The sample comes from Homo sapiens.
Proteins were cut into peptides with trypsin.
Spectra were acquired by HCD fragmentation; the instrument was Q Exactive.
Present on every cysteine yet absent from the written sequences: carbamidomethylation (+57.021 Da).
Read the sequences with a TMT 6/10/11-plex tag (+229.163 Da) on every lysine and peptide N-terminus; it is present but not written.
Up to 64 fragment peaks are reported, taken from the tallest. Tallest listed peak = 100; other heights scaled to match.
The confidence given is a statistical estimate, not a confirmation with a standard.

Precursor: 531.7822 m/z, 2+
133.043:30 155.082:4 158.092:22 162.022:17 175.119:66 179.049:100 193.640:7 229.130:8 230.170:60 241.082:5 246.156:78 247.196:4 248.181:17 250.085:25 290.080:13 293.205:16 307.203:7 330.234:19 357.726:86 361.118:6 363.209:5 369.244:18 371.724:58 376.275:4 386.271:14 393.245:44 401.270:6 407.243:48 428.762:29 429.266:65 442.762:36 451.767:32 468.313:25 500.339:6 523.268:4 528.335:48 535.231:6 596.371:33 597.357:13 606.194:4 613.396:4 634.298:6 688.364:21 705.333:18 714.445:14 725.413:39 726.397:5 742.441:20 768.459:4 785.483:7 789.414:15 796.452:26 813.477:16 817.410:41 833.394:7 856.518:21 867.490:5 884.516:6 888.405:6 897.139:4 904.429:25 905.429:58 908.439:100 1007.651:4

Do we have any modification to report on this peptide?
Modifications to report: none.

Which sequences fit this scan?
QAVCEAR
Probability correct: 98%
Other candidates: nothing close

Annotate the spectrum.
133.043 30 imm(C(cam))
155.082 4 unassigned
158.092 22 y(1)-NH3
162.022 17 unassigned
175.119 66 y(1)
179.049 100 unassigned
193.640 7 unassigned
229.130 8 y(2)-NH3
230.170 60 cleaved tag
241.082 5 unassigned
246.156 78 y(2)
247.196 4 unassigned
248.181 17 unassigned
250.085 25 unassigned
290.080 13 unassigned
293.205 16 unassigned
307.203 7 unassigned
330.234 19 a(1)
357.726 86 unassigned
361.118 6 CEA internal
363.209 5 unassigned
369.244 18 unassigned
371.724 58 unassigned
376.275 4 unassigned
386.271 14 unassigned
393.245 44 unassigned
401.270 6 a(2)
407.243 48 unassigned
428.762 29 unassigned
429.266 65 b(2)
442.762 36 unassigned
451.767 32 unassigned
468.313 25 unassigned
500.339 6 a(3)
523.268 4 prec-NH3++
528.335 48 b(3)
535.231 6 y(4)
596.371 33 unassigned
597.357 13 unassigned
606.194 4 unassigned
613.396 4 unassigned
634.298 6 y(5)
688.364 21 b(4)
705.333 18 y(6)
714.445 14 unassigned
725.413 39 unassigned
726.397 5 unassigned
742.441 20 unassigned
768.459 4 unassigned
785.483 7 unassigned
789.414 15 a(5)
796.452 26 unassigned
813.477 16 unassigned
817.410 41 b(5)
833.394 7 unassigned
856.518 21 unassigned
867.490 5 unassigned
884.516 6 unassigned
888.405 6 unassigned
897.139 4 unassigned
904.429 25 unassigned
905.429 58 unassigned
908.439 100 unassigned
1007.651 4 unassigned

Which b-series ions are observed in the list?
b2, b3, b4 and b5.